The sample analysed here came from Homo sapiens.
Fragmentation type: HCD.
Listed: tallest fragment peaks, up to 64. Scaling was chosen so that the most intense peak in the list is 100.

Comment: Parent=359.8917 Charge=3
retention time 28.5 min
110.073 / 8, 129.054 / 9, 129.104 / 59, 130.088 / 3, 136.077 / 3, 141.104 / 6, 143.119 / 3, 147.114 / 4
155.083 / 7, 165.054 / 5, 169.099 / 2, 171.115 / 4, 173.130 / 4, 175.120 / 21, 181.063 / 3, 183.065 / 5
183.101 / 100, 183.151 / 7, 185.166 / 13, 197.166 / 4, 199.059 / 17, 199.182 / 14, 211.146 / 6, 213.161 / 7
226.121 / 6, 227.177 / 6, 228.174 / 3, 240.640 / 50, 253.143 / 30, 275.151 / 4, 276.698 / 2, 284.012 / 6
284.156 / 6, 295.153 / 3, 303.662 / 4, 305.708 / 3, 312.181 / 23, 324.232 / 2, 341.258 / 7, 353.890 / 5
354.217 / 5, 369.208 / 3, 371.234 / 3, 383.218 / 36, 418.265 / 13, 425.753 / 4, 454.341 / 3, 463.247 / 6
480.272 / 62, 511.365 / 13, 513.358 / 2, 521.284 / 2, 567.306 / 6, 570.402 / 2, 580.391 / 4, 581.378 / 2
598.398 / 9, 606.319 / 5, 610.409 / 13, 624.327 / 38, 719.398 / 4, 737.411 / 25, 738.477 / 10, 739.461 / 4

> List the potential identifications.
KVILGSPAHR
Chance of being right: 99%
Other possibilities: -

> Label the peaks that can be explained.
175.120 -> y(1) | 312.181 -> y(2) | 383.218 -> y(3) | 480.272 -> y(4) | 240.640 -> y(4)(2+) | 567.306 -> y(5) | 284.156 -> y(5)(2+) | 624.327 -> y(6) | 737.411 -> y(7) | 369.208 -> y(7)(2+) | 425.753 -> y(8)(2+) | 228.174 -> b(2) | 341.258 -> b(3) | 454.341 -> b(4) | 511.365 -> b(5) | 598.398 -> b(6) | 295.153 -> y(2)-NH3 | 463.247 -> y(4)-NH3 | 275.151 -> y(5)-H2O(2+) | 606.319 -> y(6)-H2O | 303.662 -> y(6)-H2O(2+) | 719.398 -> y(7)-H2O | 211.146 -> b(2)-NH3 | 324.232 -> b(3)-NH3 | 580.391 -> b(6)-H2O | 570.402 -> a(6) | 353.890 -> prec-H2O(3+) | 354.217 -> prec-NH3(3+) | 141.104 -> int. PA-CO | 143.119 -> int. LG-CO | 169.099 -> int. PA | 171.115 -> int. LG | 185.166 -> int. VI-CO | 199.182 -> int. IL-CO | 213.161 -> int. VI | 227.177 -> int. IL | 371.234 -> int. ILGS | 110.073 -> imm(H)